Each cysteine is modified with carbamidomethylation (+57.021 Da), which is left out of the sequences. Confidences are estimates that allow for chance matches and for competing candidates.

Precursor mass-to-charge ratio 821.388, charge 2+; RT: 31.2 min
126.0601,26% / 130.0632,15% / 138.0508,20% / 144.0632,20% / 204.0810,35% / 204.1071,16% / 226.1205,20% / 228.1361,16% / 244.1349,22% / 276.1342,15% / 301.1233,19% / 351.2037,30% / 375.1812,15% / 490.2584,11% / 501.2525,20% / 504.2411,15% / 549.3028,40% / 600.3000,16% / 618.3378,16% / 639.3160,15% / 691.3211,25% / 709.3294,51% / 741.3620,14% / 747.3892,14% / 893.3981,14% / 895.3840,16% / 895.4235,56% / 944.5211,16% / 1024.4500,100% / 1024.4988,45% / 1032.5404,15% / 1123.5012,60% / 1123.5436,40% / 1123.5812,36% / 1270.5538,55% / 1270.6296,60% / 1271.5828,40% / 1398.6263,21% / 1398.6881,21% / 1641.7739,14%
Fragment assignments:
351.2037 y3 +GFK
549.3028 y5 +PT
709.3294 y6 +C
895.4235 y7 +W
1024.4500 y8 +E
1123.5436 y9 +V
1398.6263 y11 +QF
691.3211 y6-H2O
226.1205 b3-H2O
501.2525 b5-H2O
1641.7739 p
504.2411 QFVE internal
Likeliest peptide: GSVQFVEWCPTGFK
ID confidence: 0.99
Runners-up: nothing close
Elemental formula: C76H108N18O21S
Theoretical neutral mass: 1640.7657 Da
Intensity explained: 39%
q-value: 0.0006
Measured neutral mass: 1640.761 Da

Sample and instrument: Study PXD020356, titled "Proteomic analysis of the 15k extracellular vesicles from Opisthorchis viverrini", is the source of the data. The specimen is from Opisthorchis viverrini. Sample details: material: extracellular vesicles pelleting at 15,000 g (microvesicles); extract: EV cargo (luminal) proteins. Proteolytic enzyme: trypsin. Analysis was carried out on TripleTOF 6600.